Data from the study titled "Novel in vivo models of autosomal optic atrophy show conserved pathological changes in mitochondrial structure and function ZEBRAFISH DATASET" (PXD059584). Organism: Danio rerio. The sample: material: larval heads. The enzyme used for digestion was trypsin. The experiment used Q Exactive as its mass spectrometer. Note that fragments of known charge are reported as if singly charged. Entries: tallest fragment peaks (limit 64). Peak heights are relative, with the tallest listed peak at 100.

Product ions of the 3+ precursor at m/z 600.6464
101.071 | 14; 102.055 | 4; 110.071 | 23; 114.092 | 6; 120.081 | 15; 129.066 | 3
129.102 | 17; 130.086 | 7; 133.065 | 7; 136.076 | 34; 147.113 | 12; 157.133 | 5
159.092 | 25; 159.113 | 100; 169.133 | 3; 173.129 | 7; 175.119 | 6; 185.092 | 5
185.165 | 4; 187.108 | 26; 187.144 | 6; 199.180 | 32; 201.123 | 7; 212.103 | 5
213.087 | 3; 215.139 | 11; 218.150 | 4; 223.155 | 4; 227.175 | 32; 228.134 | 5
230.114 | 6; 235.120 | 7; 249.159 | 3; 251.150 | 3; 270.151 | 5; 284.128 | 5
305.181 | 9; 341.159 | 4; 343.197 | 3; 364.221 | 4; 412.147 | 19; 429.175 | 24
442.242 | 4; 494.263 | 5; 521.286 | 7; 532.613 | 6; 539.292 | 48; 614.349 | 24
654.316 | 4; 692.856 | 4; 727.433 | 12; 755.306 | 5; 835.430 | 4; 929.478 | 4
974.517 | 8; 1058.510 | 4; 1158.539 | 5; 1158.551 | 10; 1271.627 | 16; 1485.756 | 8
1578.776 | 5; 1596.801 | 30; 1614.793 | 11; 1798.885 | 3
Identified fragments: 101.071 is imm. Q, 110.071 is imm. H, 120.081 is imm. F, 129.102 is y1-H2O, 130.086 is y1-NH3, 147.113 is y1, 159.113 is a2, 185.092 is internal DP-CO, 187.108 is b2, 187.144 is internal TL-CO, 199.180 is internal LI-CO, 201.123 is y2-NH3, 212.103 is internal QT-H2O, 213.087 is internal DP, 215.139 is internal TL, 218.150 is y2, 227.175 is internal LI, 228.134 is internal VQ, 230.114 is internal QT, 235.120 is internal PH, 270.151 is y5^2+, 305.181 is y3, 343.197 is internal QTL, 442.242 is y4, 521.286 is y5-H2O, 539.292 is y5, 654.316 is y6, 692.856 is y12^2+, 929.478 is y8, 1158.551 is y10, 1271.627 is y11, 1485.756 is y13, 1596.801 is y14-NH3
Leading candidate: SVQTLINDFKDPHSAK, confident
PTMs: none
Chemical formula: C79H126N22O26
Monoisotopic mass: 1798.9214 Da
Precursor mass error: -2.2 ppm
Observed mass: 1798.917 Da
Order not fixed by the main ion series: S1-V2, N7-D8, F9-K10